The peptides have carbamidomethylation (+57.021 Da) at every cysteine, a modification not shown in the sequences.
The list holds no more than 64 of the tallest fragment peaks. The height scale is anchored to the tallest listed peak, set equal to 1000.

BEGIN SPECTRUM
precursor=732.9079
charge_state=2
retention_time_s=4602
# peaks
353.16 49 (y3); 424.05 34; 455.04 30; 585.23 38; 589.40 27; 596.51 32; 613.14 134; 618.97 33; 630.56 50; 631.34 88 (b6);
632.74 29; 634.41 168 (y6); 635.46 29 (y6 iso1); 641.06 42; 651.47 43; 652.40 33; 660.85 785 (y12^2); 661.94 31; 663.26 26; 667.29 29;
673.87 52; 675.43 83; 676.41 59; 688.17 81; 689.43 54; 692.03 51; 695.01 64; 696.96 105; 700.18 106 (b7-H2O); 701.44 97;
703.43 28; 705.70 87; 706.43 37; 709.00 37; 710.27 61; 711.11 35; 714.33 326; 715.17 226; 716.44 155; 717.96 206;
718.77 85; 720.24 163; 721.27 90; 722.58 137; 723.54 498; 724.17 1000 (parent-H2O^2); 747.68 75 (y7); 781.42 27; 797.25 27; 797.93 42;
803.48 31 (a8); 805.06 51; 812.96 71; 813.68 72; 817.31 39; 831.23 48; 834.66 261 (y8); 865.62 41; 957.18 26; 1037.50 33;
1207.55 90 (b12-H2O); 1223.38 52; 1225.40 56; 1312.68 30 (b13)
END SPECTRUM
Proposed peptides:
- GSPM[Oxidation]EISLPIALSK[Label:13C(6)] (0.98)
Chemical formula: C58[13C]6H111N15O21S
Theoretical neutral mass: 1463.8001 Da
Source protein: Leukotriene A-4 hydrolase (Lta4h, P24527)
Protein positions: 84-97
Species: Mus musculus

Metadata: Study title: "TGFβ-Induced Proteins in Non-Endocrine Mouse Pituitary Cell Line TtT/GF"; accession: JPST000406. The analysed material came from Mus musculus. Recorded for this sample: strain: TtT/GF; material: cultured cells; silac mix: vehicle (light) and TGFβ (heavy); fraction: fraction 12. Digest: trypsin. Instrument | LTQ Orbitrap. MS2 resolution: low (0.5 m/z tolerance).